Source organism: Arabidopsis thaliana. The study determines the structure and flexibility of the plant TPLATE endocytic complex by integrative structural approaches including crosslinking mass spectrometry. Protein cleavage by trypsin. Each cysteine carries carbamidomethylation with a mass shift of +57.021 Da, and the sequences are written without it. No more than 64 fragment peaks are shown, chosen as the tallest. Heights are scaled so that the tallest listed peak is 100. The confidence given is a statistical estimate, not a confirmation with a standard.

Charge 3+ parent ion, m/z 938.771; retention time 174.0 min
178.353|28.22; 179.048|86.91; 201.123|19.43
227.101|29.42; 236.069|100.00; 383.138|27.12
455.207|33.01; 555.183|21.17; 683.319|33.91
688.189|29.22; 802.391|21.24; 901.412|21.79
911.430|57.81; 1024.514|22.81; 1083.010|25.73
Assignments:
* 179.048 = y1
* 201.123 = a2
* 227.101 = internal PE
* 236.069 = y2
* 383.138 = y3
* 455.207 = b4
* 683.319 = b6
* 911.430 = b8
* 1024.514 = b9
Possible sequences:
1. LDPEVEDILSDIAEDFVESITTFGC (prob. 0.90)
Mods: only the fixed ones
Elemental formula: C123H188N26O47S
Intensity explained: 74%
Bonds covered: 7 of 24
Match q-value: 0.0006
Specificity: one end was not made by the enzyme
Residues whose order the peaks leave open: L1-E4, V5-E6, D7-I8, S10-T22